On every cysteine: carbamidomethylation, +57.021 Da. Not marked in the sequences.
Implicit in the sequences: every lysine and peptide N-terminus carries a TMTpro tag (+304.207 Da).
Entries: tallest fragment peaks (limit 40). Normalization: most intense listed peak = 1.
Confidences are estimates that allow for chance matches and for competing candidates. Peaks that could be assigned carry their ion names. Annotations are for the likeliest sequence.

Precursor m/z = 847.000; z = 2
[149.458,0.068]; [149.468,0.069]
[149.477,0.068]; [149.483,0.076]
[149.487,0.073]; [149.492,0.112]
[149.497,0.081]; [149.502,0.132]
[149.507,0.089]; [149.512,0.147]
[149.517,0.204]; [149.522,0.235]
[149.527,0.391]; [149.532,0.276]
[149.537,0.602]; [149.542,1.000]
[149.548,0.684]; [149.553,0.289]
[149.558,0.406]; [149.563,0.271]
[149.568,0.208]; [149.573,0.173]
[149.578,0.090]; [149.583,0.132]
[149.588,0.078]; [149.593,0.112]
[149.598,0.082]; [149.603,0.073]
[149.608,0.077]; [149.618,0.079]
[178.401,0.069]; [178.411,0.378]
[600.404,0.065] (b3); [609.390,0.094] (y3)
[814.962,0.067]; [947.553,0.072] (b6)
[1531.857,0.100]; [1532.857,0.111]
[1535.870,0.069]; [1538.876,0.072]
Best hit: PVVAEFHGTK
Confidence: low
Observed mass: 1691.985 Da

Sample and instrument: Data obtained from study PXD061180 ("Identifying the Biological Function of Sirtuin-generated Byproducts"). Sample from Homo sapiens. Digested with trypsin. Precursors were fragmented using HCD; instrument: Orbitrap Fusion Lumos.